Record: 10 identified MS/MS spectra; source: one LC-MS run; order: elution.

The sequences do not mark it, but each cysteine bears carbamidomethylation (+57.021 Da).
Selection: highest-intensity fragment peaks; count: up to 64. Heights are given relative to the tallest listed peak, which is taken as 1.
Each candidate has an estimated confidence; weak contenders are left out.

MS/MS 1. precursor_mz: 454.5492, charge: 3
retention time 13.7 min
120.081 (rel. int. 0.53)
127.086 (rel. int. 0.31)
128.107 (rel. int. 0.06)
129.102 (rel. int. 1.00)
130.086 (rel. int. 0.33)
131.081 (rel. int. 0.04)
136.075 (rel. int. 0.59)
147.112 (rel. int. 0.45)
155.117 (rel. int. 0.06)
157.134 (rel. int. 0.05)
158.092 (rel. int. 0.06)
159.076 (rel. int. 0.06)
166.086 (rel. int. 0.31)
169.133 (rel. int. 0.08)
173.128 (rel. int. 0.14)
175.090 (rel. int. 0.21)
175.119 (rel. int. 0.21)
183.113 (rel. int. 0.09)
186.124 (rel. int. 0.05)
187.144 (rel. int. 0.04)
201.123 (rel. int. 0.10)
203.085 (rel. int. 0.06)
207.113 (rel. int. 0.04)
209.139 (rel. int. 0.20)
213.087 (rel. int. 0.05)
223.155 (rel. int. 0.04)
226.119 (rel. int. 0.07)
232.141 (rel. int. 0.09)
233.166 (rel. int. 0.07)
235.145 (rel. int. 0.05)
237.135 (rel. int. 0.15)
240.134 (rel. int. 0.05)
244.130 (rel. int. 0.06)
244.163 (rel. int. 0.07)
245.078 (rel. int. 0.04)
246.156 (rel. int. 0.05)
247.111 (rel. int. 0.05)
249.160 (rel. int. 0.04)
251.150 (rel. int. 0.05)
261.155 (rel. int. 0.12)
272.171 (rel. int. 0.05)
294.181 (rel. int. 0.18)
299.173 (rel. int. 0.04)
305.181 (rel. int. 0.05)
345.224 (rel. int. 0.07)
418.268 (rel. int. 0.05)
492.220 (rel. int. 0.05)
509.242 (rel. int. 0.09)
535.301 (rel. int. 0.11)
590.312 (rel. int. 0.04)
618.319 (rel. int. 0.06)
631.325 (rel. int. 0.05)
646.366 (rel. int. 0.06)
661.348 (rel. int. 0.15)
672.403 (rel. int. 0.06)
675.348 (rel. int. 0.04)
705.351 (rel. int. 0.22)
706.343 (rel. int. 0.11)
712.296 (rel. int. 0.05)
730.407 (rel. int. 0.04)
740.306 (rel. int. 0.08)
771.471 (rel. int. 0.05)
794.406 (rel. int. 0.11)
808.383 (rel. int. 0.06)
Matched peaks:
ion	m/z
y_1 +K	147.112
y_2 +F	294.181
y_6	740.306
b_4	509.242
y_1-18	129.102
y_1-17	130.086
b_2-18	240.134
b_4-17	492.220
immonium F	120.081
Putative IDs:
  KENHLSDEDFK - high

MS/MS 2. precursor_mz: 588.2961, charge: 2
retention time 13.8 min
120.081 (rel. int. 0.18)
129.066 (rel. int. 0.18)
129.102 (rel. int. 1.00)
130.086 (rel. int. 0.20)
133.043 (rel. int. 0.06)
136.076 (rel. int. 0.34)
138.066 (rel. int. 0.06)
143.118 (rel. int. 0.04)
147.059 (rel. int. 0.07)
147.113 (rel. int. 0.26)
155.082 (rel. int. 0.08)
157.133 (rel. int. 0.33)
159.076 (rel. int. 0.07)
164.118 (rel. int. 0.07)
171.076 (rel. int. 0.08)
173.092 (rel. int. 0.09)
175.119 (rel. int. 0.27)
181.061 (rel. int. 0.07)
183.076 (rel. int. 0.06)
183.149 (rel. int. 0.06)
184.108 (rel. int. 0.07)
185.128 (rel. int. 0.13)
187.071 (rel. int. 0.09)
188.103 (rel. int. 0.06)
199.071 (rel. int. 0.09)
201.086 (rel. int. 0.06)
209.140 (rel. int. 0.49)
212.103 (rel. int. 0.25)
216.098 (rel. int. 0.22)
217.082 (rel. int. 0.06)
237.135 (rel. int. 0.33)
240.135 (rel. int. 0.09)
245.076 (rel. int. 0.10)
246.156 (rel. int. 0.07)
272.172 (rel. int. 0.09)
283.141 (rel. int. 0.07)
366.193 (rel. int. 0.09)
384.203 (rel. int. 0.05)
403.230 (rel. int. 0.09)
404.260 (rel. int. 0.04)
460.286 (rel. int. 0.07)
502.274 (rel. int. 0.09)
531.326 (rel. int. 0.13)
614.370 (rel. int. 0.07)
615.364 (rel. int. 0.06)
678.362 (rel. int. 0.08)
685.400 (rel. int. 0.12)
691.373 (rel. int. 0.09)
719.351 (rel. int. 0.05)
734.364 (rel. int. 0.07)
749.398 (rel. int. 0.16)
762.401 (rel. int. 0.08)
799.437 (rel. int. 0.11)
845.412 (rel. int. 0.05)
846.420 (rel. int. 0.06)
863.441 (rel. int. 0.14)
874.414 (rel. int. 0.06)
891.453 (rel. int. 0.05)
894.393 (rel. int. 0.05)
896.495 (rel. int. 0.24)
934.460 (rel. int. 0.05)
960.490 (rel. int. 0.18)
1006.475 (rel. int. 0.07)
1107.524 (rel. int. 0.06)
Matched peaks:
ion	m/z
y_1 +R	175.119
y_2 +A	246.156
y_4 +TI	460.286
y_5 +A	531.326
y_6 +M(ox)	678.362
y_7 +A	749.398
y_8 +N	863.441
y_9 +P	960.490
b_2 +TN	216.098
y_7-64	685.400
y_8-64	799.437
y_8-17	846.420
y_9-64	896.495
b_2-17	199.071
a_2	188.103
Putative IDs:
  TNPNAM(ox)ATIAR - very high

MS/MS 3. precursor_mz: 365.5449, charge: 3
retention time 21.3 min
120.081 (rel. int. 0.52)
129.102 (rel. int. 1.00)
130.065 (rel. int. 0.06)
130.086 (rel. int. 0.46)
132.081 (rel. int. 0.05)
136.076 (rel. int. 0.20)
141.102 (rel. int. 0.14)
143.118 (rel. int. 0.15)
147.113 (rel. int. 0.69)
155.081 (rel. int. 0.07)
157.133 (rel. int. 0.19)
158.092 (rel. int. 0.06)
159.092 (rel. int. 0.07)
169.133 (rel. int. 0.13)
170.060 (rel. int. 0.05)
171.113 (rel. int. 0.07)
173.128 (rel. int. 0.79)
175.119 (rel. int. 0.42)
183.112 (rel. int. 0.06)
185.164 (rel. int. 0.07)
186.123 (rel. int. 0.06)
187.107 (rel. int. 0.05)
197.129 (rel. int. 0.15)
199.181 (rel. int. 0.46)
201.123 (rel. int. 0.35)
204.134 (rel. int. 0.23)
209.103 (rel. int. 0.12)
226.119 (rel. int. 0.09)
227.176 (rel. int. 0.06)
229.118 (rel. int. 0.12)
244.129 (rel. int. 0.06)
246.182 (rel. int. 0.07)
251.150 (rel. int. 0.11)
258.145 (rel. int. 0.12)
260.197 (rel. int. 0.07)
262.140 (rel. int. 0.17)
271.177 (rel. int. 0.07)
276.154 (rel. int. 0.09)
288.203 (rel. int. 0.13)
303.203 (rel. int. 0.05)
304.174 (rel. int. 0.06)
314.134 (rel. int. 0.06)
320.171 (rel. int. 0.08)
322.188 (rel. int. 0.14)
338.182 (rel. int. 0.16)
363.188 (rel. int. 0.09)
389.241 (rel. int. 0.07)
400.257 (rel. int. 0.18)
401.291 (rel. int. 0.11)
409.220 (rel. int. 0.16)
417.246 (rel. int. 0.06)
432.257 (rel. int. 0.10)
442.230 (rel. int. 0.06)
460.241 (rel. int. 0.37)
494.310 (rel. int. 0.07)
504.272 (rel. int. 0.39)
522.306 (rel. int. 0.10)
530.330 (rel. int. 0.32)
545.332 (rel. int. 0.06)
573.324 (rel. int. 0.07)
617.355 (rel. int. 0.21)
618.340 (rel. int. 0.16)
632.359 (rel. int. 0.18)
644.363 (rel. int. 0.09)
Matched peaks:
ion	m/z
y_1 +K	147.113
y_2 +D	262.140
y_3 +T	363.188
y_4 +P	460.241
y_5 +I	573.324
y_6 +A	644.363
b_2 +LS	201.123
b_5 +LHA	522.306
b_8^2 +IPT	417.246
y_1-18	129.102
y_1-17	130.086
y_2-18	244.129
y_4-18	442.230
b_2-18	183.112
a_2	173.128
a_5	494.310
int. PTD	314.134
int. SLH-18	320.171
int. LHA	322.188
int. SLH	338.182
int. SLHA	409.220
Putative IDs:
  LSLHAIPTDK - very high

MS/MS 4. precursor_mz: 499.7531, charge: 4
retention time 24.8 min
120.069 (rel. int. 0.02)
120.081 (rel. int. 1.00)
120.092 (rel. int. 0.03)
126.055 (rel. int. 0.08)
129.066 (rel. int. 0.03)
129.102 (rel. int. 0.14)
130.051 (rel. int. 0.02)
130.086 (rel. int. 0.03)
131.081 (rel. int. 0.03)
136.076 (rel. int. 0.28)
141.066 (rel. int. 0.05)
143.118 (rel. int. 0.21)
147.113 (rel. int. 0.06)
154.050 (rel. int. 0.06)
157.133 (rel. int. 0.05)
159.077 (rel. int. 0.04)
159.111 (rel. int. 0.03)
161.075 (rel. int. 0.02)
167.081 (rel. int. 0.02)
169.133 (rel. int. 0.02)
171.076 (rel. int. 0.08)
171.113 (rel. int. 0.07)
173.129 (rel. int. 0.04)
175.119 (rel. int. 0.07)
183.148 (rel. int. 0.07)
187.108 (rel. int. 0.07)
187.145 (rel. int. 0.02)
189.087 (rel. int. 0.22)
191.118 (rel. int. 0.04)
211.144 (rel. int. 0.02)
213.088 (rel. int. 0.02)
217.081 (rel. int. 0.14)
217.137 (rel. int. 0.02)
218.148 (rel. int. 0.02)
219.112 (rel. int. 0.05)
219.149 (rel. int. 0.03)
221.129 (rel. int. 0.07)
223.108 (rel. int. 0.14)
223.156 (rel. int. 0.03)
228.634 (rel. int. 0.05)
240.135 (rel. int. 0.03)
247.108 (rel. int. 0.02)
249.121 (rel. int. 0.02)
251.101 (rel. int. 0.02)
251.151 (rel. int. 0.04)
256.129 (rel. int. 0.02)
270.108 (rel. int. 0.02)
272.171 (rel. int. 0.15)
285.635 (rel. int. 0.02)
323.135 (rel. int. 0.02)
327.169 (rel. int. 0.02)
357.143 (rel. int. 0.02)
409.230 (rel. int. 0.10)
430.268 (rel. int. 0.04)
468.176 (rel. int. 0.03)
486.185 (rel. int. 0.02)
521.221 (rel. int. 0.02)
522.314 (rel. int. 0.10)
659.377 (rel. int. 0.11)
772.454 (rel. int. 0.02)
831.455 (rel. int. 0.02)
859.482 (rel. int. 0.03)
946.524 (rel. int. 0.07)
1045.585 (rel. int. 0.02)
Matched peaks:
ion	m/z
y_1 +R	175.119
y_2 +P	272.171
y_3 +H	409.230
y_4 +I	522.314
y_5 +H	659.377
y_6 +I	772.454
y_7 +S	859.482
y_8 +S	946.524
y_9 +V	1045.585
b_2 +SE	217.081
b_4-18	357.143
b_5-18	486.185
a_2	189.087
int. GT-28	131.081
int. GT-18	141.066
int. AV-28	143.118
int. GT	159.077
int. VS-28	159.111
int. AV	171.113
int. VS	187.108
int. FA-28	191.118
int. FA	219.112
int. TF-28	221.129
int. IH-28	223.156
int. TF	249.121
int. IH	251.151
immonium F	120.081
Putative IDs:
  SEGTEQTFAVSSIHIHPR - very high

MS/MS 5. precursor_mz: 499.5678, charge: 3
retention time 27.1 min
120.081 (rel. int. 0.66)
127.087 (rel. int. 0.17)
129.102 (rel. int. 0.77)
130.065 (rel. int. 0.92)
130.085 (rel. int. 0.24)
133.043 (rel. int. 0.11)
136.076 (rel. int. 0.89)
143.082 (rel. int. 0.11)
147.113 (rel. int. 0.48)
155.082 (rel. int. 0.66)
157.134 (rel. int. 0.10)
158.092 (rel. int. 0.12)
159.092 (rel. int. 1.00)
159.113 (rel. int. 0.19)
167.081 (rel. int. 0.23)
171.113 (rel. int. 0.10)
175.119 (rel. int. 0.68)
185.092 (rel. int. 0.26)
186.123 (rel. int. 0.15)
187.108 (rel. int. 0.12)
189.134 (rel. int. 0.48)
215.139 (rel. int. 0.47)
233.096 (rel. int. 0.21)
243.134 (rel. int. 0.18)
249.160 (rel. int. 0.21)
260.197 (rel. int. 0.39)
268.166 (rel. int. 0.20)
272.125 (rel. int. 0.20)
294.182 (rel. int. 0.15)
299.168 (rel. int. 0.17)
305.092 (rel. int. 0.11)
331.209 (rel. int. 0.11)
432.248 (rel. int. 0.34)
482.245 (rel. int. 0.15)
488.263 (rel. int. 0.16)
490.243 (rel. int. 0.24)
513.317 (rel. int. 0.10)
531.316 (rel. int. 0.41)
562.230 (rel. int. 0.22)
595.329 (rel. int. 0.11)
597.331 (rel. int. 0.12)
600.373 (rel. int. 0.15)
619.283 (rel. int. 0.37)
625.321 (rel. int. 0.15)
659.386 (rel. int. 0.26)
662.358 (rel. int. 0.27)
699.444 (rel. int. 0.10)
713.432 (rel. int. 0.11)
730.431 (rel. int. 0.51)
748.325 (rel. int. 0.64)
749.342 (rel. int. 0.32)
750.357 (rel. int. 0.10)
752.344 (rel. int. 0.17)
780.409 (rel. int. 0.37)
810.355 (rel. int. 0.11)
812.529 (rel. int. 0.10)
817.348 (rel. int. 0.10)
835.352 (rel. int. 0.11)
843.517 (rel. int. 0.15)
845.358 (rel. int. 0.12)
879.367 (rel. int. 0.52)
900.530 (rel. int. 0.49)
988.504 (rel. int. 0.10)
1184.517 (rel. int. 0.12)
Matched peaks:
ion	m/z
y_1 +K	147.113
y_2 +L	260.197
y_4 +GD	432.248
y_5 +V	531.316
y_6 +M	662.358
b_5	562.230
b_7 +WS	835.352
y_1-18	129.102
y_1-17	130.085
immonium C(cam)	133.043
immonium W	159.092
Putative IDs:
  KESGCWSMVGDLK - very high

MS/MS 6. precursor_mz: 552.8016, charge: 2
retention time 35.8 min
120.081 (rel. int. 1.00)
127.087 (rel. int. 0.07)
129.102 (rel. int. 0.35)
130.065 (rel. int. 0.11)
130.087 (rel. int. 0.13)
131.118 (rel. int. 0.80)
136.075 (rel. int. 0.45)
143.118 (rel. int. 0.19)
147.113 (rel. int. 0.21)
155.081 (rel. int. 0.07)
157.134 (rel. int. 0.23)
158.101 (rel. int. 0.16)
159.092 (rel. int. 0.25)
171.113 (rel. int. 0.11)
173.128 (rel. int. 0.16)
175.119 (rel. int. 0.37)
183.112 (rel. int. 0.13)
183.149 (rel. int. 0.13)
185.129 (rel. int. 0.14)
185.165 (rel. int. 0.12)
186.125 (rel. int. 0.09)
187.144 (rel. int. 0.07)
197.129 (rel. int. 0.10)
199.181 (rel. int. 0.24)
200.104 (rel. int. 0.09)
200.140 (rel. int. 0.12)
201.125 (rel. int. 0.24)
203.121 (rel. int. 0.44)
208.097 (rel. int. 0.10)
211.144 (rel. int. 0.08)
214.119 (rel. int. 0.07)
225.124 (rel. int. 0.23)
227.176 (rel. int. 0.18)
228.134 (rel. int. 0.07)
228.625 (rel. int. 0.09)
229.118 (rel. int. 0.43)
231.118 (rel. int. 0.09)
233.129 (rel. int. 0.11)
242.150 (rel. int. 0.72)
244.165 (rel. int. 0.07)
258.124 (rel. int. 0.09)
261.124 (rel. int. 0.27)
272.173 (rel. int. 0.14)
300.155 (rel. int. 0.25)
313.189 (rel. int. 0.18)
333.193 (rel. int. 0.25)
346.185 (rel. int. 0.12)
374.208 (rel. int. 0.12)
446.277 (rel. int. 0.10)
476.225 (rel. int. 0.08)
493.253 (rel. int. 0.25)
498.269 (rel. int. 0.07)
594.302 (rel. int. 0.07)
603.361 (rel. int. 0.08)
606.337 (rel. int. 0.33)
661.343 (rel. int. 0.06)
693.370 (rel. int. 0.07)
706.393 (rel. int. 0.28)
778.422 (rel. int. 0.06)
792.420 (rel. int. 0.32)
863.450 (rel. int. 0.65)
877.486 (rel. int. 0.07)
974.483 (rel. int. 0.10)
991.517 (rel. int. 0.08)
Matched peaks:
ion	m/z
y_1 +R	175.119
y_3 +GN	346.185
y_4 +F	493.253
y_5 +L	606.337
y_6 +W	792.420
y_7 +A	863.450
y_8 +Q	991.517
b_2 +LQ	242.150
b_3 +A	313.189
y_4-17	476.225
y_8-17	974.483
b_2-17	225.124
immonium F	120.081
immonium W	159.092
Putative IDs:
  LQAWLFGNR - very high

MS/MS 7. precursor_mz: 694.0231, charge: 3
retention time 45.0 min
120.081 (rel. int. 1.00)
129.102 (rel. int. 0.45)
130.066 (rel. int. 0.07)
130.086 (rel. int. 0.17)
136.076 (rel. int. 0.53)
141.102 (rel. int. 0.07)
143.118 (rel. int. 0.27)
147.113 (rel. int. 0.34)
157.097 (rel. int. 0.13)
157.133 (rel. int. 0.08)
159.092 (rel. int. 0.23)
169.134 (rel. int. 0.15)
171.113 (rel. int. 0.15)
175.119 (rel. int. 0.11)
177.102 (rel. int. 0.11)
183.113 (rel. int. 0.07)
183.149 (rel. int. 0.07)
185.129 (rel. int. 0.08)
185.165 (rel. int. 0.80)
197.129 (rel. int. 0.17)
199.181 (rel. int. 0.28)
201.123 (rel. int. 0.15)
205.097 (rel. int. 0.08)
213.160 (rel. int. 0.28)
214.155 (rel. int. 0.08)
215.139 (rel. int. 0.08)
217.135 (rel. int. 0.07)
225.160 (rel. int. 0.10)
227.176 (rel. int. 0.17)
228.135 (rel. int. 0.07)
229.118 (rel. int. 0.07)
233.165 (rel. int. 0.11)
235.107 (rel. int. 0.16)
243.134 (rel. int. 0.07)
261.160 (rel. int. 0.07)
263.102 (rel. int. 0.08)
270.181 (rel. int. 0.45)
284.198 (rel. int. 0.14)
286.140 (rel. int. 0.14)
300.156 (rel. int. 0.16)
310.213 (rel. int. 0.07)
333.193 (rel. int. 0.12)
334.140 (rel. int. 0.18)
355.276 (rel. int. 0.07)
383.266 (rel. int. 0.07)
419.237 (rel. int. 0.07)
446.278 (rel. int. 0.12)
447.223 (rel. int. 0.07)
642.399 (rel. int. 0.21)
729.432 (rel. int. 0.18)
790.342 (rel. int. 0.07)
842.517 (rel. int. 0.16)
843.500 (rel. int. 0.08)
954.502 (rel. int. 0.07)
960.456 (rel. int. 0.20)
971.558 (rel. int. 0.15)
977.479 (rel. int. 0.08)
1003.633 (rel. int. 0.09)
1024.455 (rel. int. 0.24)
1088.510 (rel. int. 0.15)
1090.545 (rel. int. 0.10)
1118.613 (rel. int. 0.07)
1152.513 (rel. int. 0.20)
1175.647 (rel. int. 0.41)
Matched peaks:
ion	m/z
y_1 +K	147.113
y_6	790.342
y_8 +PH	1024.455
y_10 +GA	1152.513
b_2 +VG	157.097
b_3 +L	270.181
b_4 +L	383.266
y_1-17	130.086
y_8-64	960.456
y_10-64	1088.510
a_2	129.102
int. VGA	228.135
int. GLL	284.198
int. LAD	300.156
int. ADF	334.140
int. LADF	447.223
immonium F	120.081
Putative IDs:
  VGLLLADFVGAPHFM(ox)DSFK - high

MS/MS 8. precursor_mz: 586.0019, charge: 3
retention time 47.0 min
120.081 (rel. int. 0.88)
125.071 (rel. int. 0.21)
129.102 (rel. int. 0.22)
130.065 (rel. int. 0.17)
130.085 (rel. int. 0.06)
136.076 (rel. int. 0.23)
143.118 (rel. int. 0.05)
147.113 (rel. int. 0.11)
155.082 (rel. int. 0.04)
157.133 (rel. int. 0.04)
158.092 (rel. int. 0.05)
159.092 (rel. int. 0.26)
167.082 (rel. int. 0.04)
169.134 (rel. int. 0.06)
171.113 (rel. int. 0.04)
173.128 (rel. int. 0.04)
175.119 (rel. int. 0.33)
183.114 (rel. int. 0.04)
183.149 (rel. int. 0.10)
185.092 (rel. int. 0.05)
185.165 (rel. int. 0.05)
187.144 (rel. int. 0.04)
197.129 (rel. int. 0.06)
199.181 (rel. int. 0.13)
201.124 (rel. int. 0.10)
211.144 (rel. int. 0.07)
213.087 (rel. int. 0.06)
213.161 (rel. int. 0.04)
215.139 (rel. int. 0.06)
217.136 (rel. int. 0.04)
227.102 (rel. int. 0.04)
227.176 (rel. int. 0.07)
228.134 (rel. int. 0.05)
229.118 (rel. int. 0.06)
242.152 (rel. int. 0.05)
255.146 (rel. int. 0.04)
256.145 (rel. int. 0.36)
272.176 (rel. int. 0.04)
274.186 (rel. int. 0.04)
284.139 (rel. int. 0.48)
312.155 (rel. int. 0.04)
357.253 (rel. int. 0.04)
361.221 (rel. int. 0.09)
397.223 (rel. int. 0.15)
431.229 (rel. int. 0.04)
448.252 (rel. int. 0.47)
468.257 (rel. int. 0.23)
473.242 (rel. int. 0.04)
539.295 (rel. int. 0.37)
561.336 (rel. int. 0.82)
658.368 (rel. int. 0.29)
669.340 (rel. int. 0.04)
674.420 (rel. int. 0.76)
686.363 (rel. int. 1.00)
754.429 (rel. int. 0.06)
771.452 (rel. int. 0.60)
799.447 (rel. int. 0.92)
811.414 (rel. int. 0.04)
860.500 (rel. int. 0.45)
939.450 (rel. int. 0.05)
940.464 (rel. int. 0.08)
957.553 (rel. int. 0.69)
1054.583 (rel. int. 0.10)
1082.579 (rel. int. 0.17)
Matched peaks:
ion	m/z
y_1 +R	175.119
y_2 +V	274.186
y_3 +S	361.221
y_4 +S	448.252
y_5 +L	561.336
y_6 +L	674.420
y_7 +W	860.500
y_8 +P	957.553
b_4	468.257
b_5 +A	539.295
b_6 +F	686.363
b_7 +L	799.447
b_9 +PW	1082.579
y_1-17	158.092
y_4-17	431.229
b_6-17	669.340
a_6	658.368
a_7	771.452
a_9	1054.583
int. PV-28	169.134
int. LS-28	173.128
int. LS-18	183.114
int. LP-28	183.149
int. PV	197.129
int. LL-28	199.181
int. LS	201.124
int. LP	211.144
int. LL	227.176
int. PW-28	256.145
int. PW	284.139
int. PVD	312.155
int. LPW	397.223
immonium F	120.081
immonium W	159.092
Putative IDs:
  RPVDAFLPWLLSSVR - very high

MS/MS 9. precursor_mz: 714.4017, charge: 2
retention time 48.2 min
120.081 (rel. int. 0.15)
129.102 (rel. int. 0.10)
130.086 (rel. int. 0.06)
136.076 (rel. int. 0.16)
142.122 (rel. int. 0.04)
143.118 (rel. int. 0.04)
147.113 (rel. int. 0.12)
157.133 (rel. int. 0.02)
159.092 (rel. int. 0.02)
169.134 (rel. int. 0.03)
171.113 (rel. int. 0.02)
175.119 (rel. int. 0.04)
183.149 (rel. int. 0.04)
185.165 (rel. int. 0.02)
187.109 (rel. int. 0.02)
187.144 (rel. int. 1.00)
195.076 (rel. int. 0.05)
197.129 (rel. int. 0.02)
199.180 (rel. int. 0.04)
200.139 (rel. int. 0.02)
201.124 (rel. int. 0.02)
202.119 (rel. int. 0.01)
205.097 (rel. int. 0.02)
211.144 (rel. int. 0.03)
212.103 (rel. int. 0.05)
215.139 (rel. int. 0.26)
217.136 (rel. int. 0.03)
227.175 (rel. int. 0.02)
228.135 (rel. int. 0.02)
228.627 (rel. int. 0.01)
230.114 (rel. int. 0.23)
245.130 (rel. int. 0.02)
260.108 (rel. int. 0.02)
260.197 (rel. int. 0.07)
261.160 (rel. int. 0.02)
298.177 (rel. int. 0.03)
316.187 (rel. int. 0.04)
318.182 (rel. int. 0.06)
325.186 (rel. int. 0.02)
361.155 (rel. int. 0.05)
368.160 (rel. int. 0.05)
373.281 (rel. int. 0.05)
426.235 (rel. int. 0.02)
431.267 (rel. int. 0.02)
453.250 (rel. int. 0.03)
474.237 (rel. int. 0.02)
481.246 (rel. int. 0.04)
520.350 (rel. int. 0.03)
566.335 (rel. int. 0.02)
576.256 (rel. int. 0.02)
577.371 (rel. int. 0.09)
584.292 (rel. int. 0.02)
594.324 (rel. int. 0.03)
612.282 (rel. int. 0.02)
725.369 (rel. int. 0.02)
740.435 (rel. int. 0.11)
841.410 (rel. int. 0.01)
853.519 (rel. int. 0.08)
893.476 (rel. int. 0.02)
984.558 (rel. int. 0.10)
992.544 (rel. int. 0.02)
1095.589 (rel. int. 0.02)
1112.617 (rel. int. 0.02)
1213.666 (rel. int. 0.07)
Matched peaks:
ion	m/z
y_1 +K	147.113
y_2 +I	260.197
y_3 +L	373.281
y_4 +F	520.350
y_5 +G	577.371
y_6 +Y	740.435
y_7 +L	853.519
y_8 +M	984.558
y_9 +Q	1112.617
y_10 +T	1213.666
b_2 +TI	215.139
b_3 +T	316.187
y_1-18	129.102
y_1-17	130.086
y_9-17	1095.589
b_2-18	197.129
b_3-18	298.177
b_4-18	426.235
a_2	187.144
int. LI-28	199.180
int. TQ-28	202.119
int. GF	205.097
int. TQ-18	212.103
int. ML-28	217.136
int. LI	227.175
int. TQ	230.114
int. ML	245.130
int. QM	260.108
int. FL	261.160
int. GFL	318.182
int. TQM	361.155
int. YGF	368.160
int. GFLI	431.267
int. ITQM	474.237
int. LYGF	481.246
immonium F	120.081
immonium Y	136.076
Putative IDs:
  TITQMLYGFLIK - very high

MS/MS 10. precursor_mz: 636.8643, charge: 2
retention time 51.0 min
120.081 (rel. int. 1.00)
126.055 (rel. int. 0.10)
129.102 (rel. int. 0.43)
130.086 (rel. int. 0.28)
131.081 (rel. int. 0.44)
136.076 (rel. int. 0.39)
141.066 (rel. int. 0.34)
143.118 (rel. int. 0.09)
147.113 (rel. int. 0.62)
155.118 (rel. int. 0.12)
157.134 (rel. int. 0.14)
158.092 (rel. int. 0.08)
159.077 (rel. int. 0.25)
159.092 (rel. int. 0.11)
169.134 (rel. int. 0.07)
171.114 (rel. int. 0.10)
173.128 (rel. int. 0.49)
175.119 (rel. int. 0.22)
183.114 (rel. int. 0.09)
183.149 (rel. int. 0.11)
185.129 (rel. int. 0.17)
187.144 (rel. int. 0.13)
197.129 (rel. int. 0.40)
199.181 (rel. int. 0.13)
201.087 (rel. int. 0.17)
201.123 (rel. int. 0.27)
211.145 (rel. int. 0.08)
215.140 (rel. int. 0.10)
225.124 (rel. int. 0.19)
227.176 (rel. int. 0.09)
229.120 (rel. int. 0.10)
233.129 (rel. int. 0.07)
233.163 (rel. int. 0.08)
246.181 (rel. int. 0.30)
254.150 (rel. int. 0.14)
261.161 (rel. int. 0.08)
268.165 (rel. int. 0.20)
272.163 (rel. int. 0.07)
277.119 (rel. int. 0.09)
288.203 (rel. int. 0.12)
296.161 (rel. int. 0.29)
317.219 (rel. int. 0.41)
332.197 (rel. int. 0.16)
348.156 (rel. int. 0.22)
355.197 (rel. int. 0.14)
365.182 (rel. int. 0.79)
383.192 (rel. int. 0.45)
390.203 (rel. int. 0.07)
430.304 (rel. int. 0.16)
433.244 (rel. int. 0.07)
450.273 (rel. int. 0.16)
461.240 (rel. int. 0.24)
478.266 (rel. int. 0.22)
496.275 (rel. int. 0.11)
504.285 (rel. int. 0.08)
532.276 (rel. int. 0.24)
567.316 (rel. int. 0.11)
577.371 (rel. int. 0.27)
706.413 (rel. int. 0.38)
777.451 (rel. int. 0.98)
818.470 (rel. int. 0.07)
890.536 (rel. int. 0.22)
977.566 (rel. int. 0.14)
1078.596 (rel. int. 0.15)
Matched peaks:
ion	m/z
y_1 +K	147.113
y_2 +V	246.181
y_3 +A	317.219
y_4 +L	430.304
y_5 +F	577.371
y_6 +E	706.413
y_7 +A	777.451
y_8 +L	890.536
y_9 +S	977.566
b_2 +(pyro)-QL	225.124
b_3 +A	296.161
b_4 +S	383.192
b_5 +L	496.275
b_6 +A	567.316
y_1-18	129.102
y_1-17	130.086
b_4-18	365.182
b_5-18	478.266
a_2	197.129
a_3	268.165
a_4	355.197
int. AS-28	131.081
int. AS-18	141.066
int. AV-28	143.118
int. LA-28	157.134
int. AS	159.077
int. AV	171.114
int. SL-28	173.128
int. SL-18	183.114
int. LA	185.129
int. AE	201.087
int. SL	201.123
int. FL-28	233.163
int. LAS-18	254.150
int. FL	261.161
int. LAS	272.163
int. EF	277.119
int. FLA	332.197
int. AEF	348.156
int. EFL	390.203
int. LAEF	461.240
immonium F	120.081
Putative IDs:
  (pyro)-QLASLAEFLAVK - very high

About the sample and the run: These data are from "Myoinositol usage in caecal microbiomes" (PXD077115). Organism(s): Gallus gallus. Culture cell pellets washed in PBS, lysed in SDS buffer, SDS-PAGE with in-gel trypsin digestion, C18 stage-tip cleanup; label-free LC-MS/MS on Orbitrap; protein-SIP analysis with Sipros4. The sample: material: enrichment culture cell pellet from caecal digesta; treatment: 13C-labelled myo-inositol, 1 mM; dose: 1 mM; time: 8 hour incubation; medium: anaerobic minimal medium, 39 °C. Digestion of the proteins employed trypsin. These are HCD spectra acquired on Q Exactive HF.